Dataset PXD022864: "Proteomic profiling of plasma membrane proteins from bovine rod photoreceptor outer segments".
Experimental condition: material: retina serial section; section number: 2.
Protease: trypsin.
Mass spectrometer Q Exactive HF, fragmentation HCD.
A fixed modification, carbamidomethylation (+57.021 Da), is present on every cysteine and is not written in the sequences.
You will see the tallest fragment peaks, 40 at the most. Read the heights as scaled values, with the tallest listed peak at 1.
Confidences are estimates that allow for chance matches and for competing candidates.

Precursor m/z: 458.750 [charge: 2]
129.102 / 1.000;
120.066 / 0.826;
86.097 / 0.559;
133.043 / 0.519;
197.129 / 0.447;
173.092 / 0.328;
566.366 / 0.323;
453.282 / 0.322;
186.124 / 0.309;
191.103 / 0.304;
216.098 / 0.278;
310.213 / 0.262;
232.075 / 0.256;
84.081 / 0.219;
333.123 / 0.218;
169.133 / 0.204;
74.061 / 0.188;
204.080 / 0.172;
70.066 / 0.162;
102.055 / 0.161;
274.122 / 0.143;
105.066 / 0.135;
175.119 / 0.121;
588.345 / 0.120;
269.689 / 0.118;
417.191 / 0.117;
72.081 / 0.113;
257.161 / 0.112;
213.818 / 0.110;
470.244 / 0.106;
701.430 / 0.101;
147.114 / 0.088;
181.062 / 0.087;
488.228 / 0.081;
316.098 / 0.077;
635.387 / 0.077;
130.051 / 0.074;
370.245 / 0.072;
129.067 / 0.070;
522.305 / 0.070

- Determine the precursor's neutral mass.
  Computed: 915.485 Da. Method: (m/z − 1.00728) × 2.

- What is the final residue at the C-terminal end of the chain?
  Threonine, written T.

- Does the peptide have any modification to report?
  No, nothing to report.

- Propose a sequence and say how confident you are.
  AGKPVICAT
Estimated probability: 0.99

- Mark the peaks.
  70.066,imm(P)
72.081,imm(V)
74.061,imm(T)
84.081,imm(K-NH3)
86.097,imm(L/I)
102.055,y1-H2O
120.066,y1
129.067,b2
133.043,imm(C(cam))
173.092,y2-H2O
191.103,y2
257.161,b3
310.213,internal PVI
333.123,y3-H2O
453.282,b5
470.244,internal PVIC
566.366,b6

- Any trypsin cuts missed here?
  There are none.

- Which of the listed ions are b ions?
  b2, b3, b5 and b6.

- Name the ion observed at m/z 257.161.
  m/z 257.161 corresponds to b3, i.e. the first 3 residues (AGK), charge 1+.

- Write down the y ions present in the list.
  y1 and y2.